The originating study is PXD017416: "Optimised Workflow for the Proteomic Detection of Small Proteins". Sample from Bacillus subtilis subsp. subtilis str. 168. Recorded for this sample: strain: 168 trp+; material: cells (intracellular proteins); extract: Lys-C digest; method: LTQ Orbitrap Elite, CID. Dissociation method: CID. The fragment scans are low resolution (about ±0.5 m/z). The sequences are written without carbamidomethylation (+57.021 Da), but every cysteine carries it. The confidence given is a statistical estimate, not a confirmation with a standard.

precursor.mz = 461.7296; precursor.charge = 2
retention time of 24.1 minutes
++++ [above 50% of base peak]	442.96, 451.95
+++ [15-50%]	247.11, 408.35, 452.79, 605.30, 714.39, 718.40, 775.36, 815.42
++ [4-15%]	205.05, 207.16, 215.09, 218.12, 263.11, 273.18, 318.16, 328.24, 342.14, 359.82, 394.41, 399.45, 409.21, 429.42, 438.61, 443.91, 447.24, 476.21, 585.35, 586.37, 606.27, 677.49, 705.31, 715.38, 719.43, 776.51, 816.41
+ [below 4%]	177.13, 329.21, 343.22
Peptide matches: {"FGLEEEAK": 0.99}
Mods: none
Formula: C41H63N9O15
Precursor error: +0.3 ppm
Share of listed intensity explained: 30%
Backbone bonds with an ion: 5 of 7
From protein: 3-isopropylmalate dehydrogenase (leuB, P05645)
Taxon: Bacillus subtilis
Precursor neutral mass: 921.445 Da
Peptide ends: one end was not made by the enzyme
Residues whose order the peaks leave open: A7-K8
Assignments: 218.12 is y2+ | 476.21 is y4+ | 605.30 is y5+ | 718.40 is y6+ | 359.82 is y6++ | 775.36 is y7+ | 205.05 is b2+ | 318.16 is b3+ | 447.24 is b4+ | 705.31 is b6+ | 177.13 is a2+ | 606.27 is y5+ 13C | 719.43 is y6+ 13C | 776.51 is y7+ 13C